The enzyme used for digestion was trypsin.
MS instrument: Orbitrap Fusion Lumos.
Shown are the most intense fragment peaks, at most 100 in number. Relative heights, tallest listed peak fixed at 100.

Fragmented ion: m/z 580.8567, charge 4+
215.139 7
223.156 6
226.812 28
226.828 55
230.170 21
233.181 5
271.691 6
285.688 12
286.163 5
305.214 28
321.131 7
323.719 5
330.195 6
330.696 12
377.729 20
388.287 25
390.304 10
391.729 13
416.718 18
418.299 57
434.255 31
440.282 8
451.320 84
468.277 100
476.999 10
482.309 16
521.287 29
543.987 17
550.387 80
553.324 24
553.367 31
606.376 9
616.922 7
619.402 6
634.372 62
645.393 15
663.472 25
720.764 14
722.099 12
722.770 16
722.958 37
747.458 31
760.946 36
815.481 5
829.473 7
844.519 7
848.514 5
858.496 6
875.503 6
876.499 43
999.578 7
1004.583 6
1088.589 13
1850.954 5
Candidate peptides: {"[TMTpro]-ESILEPN[Deamidated]K[TMTpro]HIVK[TMTpro]": "98%"}
Elemental formula: C87[13C]21H181N19[15N]6O29 | Calculated mass: 2319.3984 Da | Share of listed intensity explained: 51% | Source protein: Cytochrome c oxidase subunit 2 (ctaC, Q6MR15) | Residues: 277-288
What each peak is:
m/z 451.320: y1
m/z 550.387: y2
m/z 663.472: y3
m/z 616.922: y5(2+)
m/z 722.958: y7(2+)
m/z 482.309: y7(3+)
m/z 434.255: b1
m/z 521.287: b2
m/z 634.372: b3
m/z 747.458: b4
m/z 876.499: b5
m/z 1088.589: b7
m/z 760.946: b8(2+)
m/z 829.473: b9(2+)
m/z 553.324: b9(3+)
m/z 858.496: b5-H2O
m/z 606.376: a3
m/z 645.393: int PN[Deamidated]K[TMTpro]
m/z 305.214: tag ion